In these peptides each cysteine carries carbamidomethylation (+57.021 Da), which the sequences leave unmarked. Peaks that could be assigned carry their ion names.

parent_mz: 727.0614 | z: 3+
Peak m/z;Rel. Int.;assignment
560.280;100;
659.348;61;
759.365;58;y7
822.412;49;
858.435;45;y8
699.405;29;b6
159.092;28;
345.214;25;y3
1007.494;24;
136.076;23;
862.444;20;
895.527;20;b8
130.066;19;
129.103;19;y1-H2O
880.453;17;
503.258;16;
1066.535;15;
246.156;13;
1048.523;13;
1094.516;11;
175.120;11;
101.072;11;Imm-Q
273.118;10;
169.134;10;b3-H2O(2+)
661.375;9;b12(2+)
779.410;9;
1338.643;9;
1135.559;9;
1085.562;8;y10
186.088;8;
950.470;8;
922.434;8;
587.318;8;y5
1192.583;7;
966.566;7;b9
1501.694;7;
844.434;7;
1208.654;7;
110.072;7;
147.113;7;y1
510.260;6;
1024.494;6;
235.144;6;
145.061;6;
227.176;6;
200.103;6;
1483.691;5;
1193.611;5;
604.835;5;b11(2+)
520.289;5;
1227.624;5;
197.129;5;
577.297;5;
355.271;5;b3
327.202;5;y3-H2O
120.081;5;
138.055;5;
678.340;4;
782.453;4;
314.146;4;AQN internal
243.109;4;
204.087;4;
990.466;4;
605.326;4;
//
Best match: KLISEQPVAQNLVGDNQPTK, probability 0.99
PTMs: none
Molecular formula: C94H159N27O32
Precursor mass error: -1.0 ppm
Observed mass: 2178.162 Da

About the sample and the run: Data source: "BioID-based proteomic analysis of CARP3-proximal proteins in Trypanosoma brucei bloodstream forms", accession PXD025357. Organism(s): Trypanosoma brucei. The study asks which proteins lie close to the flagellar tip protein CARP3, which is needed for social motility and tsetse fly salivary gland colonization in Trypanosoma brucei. The sample: material: cells; time: bloodstream form. Enzyme used for proteolysis: trypsin. The mass spectrometer was Q Exactive. Peaks come from MaxQuant's processed lists, in which most multiply charged fragments are given as 1+.